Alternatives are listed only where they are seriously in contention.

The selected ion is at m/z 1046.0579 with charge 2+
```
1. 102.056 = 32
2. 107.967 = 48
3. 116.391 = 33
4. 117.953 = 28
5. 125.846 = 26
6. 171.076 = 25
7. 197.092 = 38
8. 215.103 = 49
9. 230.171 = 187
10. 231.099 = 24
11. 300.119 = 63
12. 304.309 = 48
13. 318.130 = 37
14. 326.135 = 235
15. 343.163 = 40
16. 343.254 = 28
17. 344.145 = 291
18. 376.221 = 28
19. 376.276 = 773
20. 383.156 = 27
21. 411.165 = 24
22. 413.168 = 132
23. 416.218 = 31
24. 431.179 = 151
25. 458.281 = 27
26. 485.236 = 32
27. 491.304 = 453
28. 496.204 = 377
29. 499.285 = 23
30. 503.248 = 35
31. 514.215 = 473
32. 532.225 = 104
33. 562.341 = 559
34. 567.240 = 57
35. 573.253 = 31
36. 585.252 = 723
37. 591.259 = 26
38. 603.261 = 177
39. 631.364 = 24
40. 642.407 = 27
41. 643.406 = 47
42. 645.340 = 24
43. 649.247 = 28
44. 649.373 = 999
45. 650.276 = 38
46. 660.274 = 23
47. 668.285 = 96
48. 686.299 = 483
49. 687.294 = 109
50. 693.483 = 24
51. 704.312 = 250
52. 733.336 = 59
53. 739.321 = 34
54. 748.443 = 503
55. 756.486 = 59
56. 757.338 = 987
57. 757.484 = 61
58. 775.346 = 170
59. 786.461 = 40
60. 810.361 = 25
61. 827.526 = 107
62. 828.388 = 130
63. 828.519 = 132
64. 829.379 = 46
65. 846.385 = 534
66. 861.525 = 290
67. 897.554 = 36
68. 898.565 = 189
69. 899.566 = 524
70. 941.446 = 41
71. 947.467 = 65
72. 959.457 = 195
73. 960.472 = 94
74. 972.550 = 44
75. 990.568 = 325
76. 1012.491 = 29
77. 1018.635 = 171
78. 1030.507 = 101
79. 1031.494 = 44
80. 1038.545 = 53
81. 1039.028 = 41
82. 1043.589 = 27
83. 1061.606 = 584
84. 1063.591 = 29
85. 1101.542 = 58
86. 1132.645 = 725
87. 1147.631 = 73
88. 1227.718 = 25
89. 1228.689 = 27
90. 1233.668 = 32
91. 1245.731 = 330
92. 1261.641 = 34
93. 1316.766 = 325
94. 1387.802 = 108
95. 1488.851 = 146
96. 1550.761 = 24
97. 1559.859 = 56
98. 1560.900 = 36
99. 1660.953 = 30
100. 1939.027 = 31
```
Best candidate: (ac)-ATESTATAAIAAELVSADK(tmt)
Probability: 99%
Other candidates: none found
Mods: acetylation on the N-terminus and a TMT 6/10/11-plex tag on K19; Error: +3.2 ppm; Bonds covered: 17 of 18; Measured neutral mass: 2090.101 Da
Labelled peaks: 649.373: y4 | 757.338: b8-H2O | 376.276: y1 | 1132.645: y9 | 585.252: b6-H2O | 1061.606: y8 | 562.341: y3 | 846.385: b9 | 748.443: y5 | 686.299: b7-H2O | 514.215: b5-H2O | 491.304: y2 | 1245.731: y10 | 990.568: y7 | 1316.766: y11 | 344.145: b3 | 861.525: y6 | 704.312: b7 | 326.135: b3-H2O | 230.171: cleaved tag | 603.261: b6 | 775.346: b8 | 431.179: b4 | 1488.851: y13 | 413.168: b4-H2O | 1387.802: y12 | 532.225: b5 | 1030.507: b11 | 300.119: int. TES-H2O | 1101.542: b12 | 215.103: b2 | 972.550: y7-H2O | 197.092: b2-H2O | 318.130: int. TES | 102.056: imm. E | 1012.491: b11-H2O | 1043.589: y8-H2O | 1227.718: y10-H2O | 231.099: int. TE | 631.364: y4-H2O

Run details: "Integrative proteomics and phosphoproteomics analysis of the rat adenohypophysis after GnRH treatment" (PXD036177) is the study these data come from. This one is from Rattus norvegicus. Recorded for this sample: material: adenohypophysis; multiplexed conditions: negative control and GnRH (gonadorelin) treated. Protease: trypsin. Instrument and fragmentation method: Q Exactive HF, HCD.